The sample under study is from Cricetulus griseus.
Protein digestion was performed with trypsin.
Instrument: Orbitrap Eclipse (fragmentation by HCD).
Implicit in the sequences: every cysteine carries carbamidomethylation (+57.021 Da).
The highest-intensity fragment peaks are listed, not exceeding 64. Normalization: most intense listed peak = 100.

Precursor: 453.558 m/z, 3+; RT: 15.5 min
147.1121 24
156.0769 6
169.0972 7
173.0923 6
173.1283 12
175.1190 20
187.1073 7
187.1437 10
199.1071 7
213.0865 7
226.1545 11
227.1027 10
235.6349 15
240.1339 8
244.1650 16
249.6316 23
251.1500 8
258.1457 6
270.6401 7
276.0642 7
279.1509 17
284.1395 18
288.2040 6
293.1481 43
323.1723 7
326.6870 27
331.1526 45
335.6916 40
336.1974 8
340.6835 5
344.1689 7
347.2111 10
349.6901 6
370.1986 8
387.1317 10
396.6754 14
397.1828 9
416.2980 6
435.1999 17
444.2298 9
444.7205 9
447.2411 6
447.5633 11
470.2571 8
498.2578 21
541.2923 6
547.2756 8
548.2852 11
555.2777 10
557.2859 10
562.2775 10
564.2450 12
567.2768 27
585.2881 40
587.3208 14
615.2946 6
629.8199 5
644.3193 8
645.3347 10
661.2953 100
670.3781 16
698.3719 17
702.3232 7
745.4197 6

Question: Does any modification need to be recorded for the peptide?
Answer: Nope.

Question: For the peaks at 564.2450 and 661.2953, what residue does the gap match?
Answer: For a gap of 97.0503, the match is proline (P), with residue mass 97.0528.

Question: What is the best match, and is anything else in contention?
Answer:
* FRGHSIPECQK [very high]

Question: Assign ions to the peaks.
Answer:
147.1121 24 y1
156.0769 6 ?
169.0972 7 ?
173.0923 6 ?
173.1283 12 ?
175.1190 20 ?
187.1073 7 ?
187.1437 10 ?
199.1071 7 PE-CO internal
213.0865 7 ?
226.1545 11 ?
227.1027 10 PE internal
235.6349 15 ?
240.1339 8 ?
244.1650 16 ?
249.6316 23 b4^2
251.1500 8 ?
258.1457 6 y2-NH3
270.6401 7 ?
276.0642 7 ?
279.1509 17 ?
284.1395 18 b5-H2O^2
288.2040 6 ?
293.1481 43 b5^2
323.1723 7 ?
326.6870 27 ?
331.1526 45 y5^2
335.6916 40 ?
336.1974 8 ?
340.6835 5 b6-H2O^2
344.1689 7 b3-NH3
347.2111 10 ?
349.6901 6 b6^2
370.1986 8 ?
387.1317 10 PEC internal
396.6754 14 ?
397.1828 9 ?
416.2980 6 ?
435.1999 17 y3
444.2298 9 ?
444.7205 9 ?
447.2411 6 ?
447.5633 11 ?
470.2571 8 ?
498.2578 21 b4
541.2923 6 ?
547.2756 8 ?
548.2852 11 ?
555.2777 10 ?
557.2859 10 ?
562.2775 10 ?
564.2450 12 y4
567.2768 27 b5-H2O
585.2881 40 b5
587.3208 14 ?
615.2946 6 ?
629.8199 5 ?
644.3193 8 ?
645.3347 10 ?
661.2953 100 y5
670.3781 16 a6
698.3719 17 b6
702.3232 7 ?
745.4197 6 ?

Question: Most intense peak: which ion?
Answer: The peak at m/z 661.2953 is y5: the last 5 residues (PECQK), charge 1+.

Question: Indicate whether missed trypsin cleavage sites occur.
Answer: 1, namely after R2.

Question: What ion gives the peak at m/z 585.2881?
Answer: What appears at m/z 585.2881 is b5, namely the first 5 residues (FRGHS), charge 1+.

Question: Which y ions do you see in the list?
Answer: y1, y3, y4 and y5.